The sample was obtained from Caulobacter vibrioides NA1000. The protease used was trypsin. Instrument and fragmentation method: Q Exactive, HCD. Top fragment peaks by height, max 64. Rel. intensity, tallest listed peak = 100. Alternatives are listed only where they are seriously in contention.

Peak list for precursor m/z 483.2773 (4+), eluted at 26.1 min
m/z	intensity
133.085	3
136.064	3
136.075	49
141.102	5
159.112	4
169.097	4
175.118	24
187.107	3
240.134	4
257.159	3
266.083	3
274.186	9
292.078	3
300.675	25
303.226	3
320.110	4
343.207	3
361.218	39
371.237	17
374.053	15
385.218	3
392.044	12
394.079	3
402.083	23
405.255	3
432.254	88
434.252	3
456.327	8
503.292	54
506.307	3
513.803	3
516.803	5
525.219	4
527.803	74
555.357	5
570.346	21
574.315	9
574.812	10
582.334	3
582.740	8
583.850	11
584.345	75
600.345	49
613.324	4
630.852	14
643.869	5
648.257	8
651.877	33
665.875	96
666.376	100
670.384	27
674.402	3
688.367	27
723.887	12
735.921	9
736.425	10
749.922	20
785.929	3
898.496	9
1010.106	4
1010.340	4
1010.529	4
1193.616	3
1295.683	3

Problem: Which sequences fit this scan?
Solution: RITLADLDRIYPAASVR
Reliability: 99%
Next best: n/a

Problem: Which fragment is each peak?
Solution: 136.075 (Imm-Y), 141.102 (int PA-CO), 159.112 (int SV-CO), 169.097 (int PA), 175.118 (y1), 187.107 (int SV), 240.134 (int PAA), 257.159 (y2-NH3), 274.186 (y2), 300.675 (y6++), 343.207 (y3-H2O), 361.218 (y3), 371.237 (b3), 385.218 (int LDR), 432.254 (y4), 503.292 (y5), 516.803 (y9++), 527.803 (b9++), 555.357 (b5), 574.315 (y10++), 574.812 (y10++ iso1), 582.334 (y6-H2O), 584.345 (b10++), 600.345 (y6), 630.852 (y11++), 665.875 (b11++), 666.376 (b11++ iso1), 670.384 (b6), 688.367 (y12++), 723.887 (y13++), 749.922 (b13++), 898.496 (b8)

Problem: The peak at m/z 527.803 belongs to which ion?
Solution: The signal at m/z 527.803 is annotated b9++: the first 9 residues (RITLADLDR), charge 2+.

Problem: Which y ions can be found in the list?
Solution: y1, y2, y3, y4, y5, y6, y9, y10, y11, y12 and y13.